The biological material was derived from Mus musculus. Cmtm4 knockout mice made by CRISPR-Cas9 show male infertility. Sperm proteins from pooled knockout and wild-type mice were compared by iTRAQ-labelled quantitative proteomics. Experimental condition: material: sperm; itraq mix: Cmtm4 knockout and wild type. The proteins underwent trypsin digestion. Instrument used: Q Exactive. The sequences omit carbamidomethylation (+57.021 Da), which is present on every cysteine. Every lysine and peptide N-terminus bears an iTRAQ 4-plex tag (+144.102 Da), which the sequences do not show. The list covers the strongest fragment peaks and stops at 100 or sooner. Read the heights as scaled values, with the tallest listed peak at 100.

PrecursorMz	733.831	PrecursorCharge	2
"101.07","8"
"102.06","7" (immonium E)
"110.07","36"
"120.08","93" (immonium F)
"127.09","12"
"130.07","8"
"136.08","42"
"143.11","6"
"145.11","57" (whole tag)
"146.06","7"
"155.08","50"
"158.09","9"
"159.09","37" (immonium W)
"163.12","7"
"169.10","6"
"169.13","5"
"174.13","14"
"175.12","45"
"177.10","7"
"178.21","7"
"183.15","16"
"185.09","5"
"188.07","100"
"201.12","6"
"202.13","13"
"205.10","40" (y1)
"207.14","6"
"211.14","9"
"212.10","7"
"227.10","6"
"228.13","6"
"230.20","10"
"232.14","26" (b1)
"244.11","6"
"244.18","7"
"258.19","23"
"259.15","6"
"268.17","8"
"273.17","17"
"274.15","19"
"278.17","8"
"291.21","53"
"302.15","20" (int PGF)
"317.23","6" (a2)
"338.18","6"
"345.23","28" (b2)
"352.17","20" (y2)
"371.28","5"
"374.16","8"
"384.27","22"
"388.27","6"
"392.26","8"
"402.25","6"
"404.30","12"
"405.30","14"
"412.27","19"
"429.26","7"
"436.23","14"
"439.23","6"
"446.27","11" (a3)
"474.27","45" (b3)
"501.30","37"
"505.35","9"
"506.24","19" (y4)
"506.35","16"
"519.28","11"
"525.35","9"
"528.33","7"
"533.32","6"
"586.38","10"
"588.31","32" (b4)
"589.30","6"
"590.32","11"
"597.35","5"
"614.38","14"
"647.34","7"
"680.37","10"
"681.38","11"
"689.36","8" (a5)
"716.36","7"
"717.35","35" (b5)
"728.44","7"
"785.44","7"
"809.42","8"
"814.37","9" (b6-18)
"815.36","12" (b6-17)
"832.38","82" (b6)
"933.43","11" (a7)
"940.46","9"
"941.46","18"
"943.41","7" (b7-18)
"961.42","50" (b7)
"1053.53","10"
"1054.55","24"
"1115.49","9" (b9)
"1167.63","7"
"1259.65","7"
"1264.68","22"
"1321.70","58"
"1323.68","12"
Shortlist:
  SLENEDEPGFW [0.99]
PTMs: only the fixed ones; Formula: C63[13C]3H91N14[15N]O23; Matched intensity: 38%; Bond coverage: 9 of 10; Organism: Mus musculus; Observed mass: 1465.647 Da; Specificity: one end was not made by the enzyme